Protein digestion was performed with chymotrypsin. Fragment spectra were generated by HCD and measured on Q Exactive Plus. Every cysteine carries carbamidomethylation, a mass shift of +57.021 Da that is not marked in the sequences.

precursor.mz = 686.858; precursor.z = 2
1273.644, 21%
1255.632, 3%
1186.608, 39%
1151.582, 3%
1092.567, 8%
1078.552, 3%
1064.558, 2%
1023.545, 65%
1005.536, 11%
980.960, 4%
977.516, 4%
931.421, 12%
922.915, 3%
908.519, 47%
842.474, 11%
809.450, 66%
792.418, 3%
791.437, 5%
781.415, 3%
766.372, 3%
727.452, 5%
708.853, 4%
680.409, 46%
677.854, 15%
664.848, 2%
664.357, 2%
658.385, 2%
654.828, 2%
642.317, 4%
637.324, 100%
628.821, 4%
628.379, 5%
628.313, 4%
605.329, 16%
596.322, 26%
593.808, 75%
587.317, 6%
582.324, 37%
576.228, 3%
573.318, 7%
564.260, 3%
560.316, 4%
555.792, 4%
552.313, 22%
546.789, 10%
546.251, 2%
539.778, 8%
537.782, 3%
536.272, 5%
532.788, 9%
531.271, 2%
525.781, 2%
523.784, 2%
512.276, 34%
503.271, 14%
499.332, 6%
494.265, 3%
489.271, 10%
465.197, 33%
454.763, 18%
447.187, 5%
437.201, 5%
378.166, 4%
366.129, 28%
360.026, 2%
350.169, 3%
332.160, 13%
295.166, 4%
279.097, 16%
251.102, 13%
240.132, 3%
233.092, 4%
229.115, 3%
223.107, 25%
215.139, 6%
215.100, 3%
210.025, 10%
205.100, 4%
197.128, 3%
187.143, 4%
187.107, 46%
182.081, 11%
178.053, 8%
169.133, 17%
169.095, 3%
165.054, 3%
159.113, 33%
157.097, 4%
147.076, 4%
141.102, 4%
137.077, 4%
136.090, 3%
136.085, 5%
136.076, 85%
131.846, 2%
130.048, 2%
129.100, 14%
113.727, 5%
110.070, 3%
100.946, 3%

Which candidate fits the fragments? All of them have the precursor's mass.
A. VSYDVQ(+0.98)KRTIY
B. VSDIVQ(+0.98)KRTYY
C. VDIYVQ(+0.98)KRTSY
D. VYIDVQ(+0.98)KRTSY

Answer: A (VSYDVQ(+0.98)KRTIY).

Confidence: high
Peak labels: 637.324 (y10++); 136.076 (imm. Y); 593.808 (y9++); 809.450 (y6); 1023.545 (y8); 908.519 (y7); 187.107 (b2); 680.409 (y5); 1186.608 (y9); 512.276 (y8++); 465.197 (b4); 159.113 (a2); 366.129 (int SYD); 596.322 (b10++); 223.107 (int SY-CO); 552.313 (y4); 1273.644 (y10); 454.763 (y7++); 279.097 (int YD); 677.854 (precursor-H2O++); 503.271 (y8-H2O++); 332.160 (b3-H2O); 251.102 (int SY); 1005.536 (y8-H2O); 182.081 (y1); 539.778 (b9++); 215.139 (int TI); 587.317 (b10-H2O++); 499.332 (int KRTI); 536.272 (a5); 791.437 (y6-H2O); 447.187 (b4-H2O); 437.201 (a4); 233.092 (int SY-H2O); 628.821 (y10-H2O++ iso1); 187.143 (int TI-CO); 295.166 (y2); 137.077 (imm. Y iso1); 378.166 (int YDV); 628.313 (y10-H2O++); 197.128 (int TI-H2O); 564.260 (b5); 169.095 (b2-H2O); 1255.632 (y10-H2O); 1078.552 (b9); 215.100 (int DV); 350.169 (b3); 792.418 (y6-NH3); 546.251 (b5-H2O); 531.271 (b9-NH3++)